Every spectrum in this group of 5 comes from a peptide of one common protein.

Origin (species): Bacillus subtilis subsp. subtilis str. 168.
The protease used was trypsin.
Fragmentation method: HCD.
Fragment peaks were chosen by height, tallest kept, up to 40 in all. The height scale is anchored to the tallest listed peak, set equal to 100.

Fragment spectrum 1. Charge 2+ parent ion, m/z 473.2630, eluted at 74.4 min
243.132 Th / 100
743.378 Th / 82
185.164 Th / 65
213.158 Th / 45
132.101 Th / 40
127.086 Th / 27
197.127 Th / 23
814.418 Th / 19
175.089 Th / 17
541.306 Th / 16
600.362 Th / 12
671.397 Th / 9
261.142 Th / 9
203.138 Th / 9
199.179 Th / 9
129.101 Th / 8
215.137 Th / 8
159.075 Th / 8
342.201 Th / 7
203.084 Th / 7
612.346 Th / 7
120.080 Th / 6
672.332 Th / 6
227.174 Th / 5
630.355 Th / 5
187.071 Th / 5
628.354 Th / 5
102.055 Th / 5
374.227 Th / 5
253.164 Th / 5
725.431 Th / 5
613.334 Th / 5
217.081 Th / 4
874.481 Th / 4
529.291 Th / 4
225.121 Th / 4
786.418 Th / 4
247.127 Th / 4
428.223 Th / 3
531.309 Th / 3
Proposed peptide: AMLRGVDAL
Estimated probability: 99%
Close rivals: n/a
Labelled peaks: 132.101 y1, 203.138 y2, 630.355 y6, 874.481 y8, 203.084 b2, 529.291 b5, 628.354 b6, 743.378 b7, 814.418 b8, 612.346 y6-H2O, 613.334 y6-NH3, 725.431 y7-H2O, 175.089 a2, 600.362 a6, 428.223 internal-RGVD

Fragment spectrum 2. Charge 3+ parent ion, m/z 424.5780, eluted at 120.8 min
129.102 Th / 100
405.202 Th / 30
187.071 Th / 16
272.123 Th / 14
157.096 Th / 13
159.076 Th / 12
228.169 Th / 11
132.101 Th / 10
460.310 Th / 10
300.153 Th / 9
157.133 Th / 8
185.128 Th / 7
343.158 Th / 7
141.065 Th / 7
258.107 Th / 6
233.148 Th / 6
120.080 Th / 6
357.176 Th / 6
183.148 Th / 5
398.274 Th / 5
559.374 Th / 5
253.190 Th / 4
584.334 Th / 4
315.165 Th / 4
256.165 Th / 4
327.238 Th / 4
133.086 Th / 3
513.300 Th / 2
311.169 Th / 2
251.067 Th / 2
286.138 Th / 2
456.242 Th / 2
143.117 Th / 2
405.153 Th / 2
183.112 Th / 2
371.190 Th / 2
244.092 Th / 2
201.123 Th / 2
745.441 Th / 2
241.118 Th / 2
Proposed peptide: GVDALADAVKVTL
Estimated probability: 99%
Close rivals: n/a
Labelled peaks: 132.101 y1, 233.148 y2, 460.310 y4, 559.374 y5, 745.441 y7, 157.096 b2, 272.123 b3, 343.158 b4, 456.242 b5, 129.102 a2, 315.165 a4, 157.133 internal-AL-CO, 159.076 internal-DA-CO, 183.112 internal-VT-H2O, 185.128 internal-AL, 187.071 internal-DA, 201.123 internal-VT, 228.169 internal-VK, 256.165 internal-ALA, 258.107 internal-ADA, 286.138 internal-VDA, 300.153 internal-DAL, 327.238 internal-VKV, 357.176 internal-ADAV, 371.190 internal-DALA, 398.274 internal-AVKV

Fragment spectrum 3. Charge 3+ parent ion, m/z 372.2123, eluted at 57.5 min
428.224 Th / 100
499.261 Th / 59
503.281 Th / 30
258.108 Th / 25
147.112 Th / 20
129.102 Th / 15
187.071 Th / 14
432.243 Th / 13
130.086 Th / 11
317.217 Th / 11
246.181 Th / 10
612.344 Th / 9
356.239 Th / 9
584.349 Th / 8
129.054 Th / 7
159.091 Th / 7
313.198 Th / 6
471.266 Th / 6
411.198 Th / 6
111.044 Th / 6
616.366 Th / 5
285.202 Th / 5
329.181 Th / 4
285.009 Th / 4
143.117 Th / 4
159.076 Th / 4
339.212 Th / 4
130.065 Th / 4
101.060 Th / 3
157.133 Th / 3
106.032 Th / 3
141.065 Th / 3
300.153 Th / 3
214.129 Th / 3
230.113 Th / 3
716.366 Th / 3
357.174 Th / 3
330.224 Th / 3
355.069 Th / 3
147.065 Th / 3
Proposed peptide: RGVDALADAVK
Estimated probability: 99%
Close rivals: n/a
Labelled peaks: 147.112 y1, 246.181 y2, 317.217 y3, 432.243 y4, 503.281 y5, 616.366 y6, 214.129 b2, 313.198 b3, 428.224 b4, 499.261 b5, 612.344 b6, 129.102 y1-H2O, 130.086 y1-NH3, 411.198 b4-NH3, 285.202 a3, 471.266 a5, 584.349 a6, 159.076 internal-DA-CO, 187.071 internal-DA, 258.108 internal-ADA, 300.153 internal-DAL, 357.174 internal-ADAV

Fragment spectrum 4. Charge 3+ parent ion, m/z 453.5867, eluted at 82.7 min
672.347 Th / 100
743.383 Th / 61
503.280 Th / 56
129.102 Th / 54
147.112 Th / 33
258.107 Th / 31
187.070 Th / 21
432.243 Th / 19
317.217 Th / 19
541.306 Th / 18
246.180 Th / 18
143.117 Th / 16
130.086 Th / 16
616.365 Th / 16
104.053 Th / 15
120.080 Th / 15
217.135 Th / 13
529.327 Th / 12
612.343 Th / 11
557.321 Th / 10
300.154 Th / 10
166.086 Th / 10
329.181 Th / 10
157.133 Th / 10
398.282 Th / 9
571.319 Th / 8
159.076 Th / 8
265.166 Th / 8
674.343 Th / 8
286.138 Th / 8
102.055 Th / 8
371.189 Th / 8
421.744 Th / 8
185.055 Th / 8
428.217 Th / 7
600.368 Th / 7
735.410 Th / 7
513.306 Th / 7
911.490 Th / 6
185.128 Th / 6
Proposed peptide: MLRGVDALADAVK
Estimated probability: 99%
Close rivals: n/a
Labelled peaks: 147.112 y1, 246.180 y2, 317.217 y3, 432.243 y4, 503.280 y5, 616.365 y6, 557.321 b5, 672.347 b6, 743.383 b7, 129.102 y1-H2O, 130.086 y1-NH3, 217.135 a2, 529.327 a5, 157.133 internal-AL-CO, 159.076 internal-DA-CO, 185.128 internal-AL, 187.070 internal-DA, 258.107 internal-ADA, 286.138 internal-VDA, 300.154 internal-DAL, 371.189 internal-DALA, 104.053 immonium M

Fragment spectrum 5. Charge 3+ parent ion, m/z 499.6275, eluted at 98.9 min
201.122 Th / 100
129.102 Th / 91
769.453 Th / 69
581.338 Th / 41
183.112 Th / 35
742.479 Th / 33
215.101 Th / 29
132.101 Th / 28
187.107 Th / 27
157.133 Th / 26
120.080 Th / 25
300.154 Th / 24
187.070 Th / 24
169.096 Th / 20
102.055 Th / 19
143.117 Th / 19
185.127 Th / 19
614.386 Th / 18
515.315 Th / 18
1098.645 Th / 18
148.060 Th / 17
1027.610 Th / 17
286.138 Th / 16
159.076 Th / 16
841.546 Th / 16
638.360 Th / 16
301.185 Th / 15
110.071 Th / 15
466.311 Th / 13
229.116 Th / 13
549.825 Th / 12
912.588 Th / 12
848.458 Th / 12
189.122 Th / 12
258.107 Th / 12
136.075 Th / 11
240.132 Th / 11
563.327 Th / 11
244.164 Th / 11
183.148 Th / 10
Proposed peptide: VDALADAVKVTLGPK
Estimated probability: 99%
Close rivals: n/a
Labelled peaks: 244.164 y2, 301.185 y3, 515.315 y5, 614.386 y6, 742.479 y7, 841.546 y8, 912.588 y9, 1027.610 y10, 1098.645 y11, 549.825 y11^2, 215.101 b2, 286.138 b3, 129.102 y1-H2O, 187.107 a2, 258.107 internal-ADA, 300.154 internal-DAL

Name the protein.
Chaperonin GroEL (groEL, P28598).

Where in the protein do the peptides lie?
AMLRGVDAL (14-22), MLRGVDALADAVK (15-27), RGVDALADAVK (17-27), GVDALADAVKVTL (18-30), VDALADAVKVTLGPK (19-33).

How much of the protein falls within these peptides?
The covered part amounts to 20 of 544 residues (4%).